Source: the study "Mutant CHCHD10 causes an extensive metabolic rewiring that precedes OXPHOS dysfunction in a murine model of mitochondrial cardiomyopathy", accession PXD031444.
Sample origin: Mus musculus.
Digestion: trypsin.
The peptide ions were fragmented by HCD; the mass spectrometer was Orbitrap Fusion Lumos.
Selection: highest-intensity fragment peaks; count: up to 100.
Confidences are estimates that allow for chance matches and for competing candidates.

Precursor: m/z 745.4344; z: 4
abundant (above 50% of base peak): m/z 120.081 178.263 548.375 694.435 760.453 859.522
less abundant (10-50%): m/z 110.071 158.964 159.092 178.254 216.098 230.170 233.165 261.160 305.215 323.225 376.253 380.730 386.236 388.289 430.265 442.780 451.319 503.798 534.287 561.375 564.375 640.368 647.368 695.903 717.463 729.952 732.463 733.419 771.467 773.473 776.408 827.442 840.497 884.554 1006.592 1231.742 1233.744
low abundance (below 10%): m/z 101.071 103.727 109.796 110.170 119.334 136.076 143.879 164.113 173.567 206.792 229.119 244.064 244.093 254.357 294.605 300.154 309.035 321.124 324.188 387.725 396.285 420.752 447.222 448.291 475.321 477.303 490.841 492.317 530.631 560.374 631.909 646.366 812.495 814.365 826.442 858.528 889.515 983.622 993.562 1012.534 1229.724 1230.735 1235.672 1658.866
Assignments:
m/z 451.319: y1 +K[TMTpro]
m/z 548.375: y2 +P
m/z 490.841: y3(2+) +K[TMTpro]
m/z 564.375: y4(2+) +F
m/z 694.435: y6(2+) +PY
m/z 729.952: y7(2+) +A
m/z 773.473: y8(2+) +S
m/z 534.287: b2 +[TMTpro]-ND
m/z 647.368: b3 +L
m/z 760.453: b4 +I
m/z 859.522: b5 +V
m/z 1006.592: b6 +F
m/z 732.463: a4
m/z 216.098: internal QS
m/z 229.119: internal DL
m/z 233.165: internal FL-28
m/z 244.093: internal DQ
m/z 261.160: internal FL
m/z 300.154: internal LAD
m/z 447.222: internal FLAD
m/z 840.497: internal PYFK[TMTpro]
m/z 101.071: Q immonium
m/z 120.081: F immonium
m/z 136.076: Y immonium
m/z 305.215: whole tag
Assignment: [TMTpro]-NDLIVFLADQSAPYFK[TMTpro]PK[TMTpro]
Confidence: 99%
Calculated mass: 2977.7099 Da
Mass error: -0.5 ppm
Explained intensity: 50%
Bonds covered: 12 of 17
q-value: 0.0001
Protein: T-cell immunomodulatory protein (Itfg1, Q99KW9)
Position in protein: 70-87
Taxon: Mus musculus
Measured neutral mass: 2977.708 Da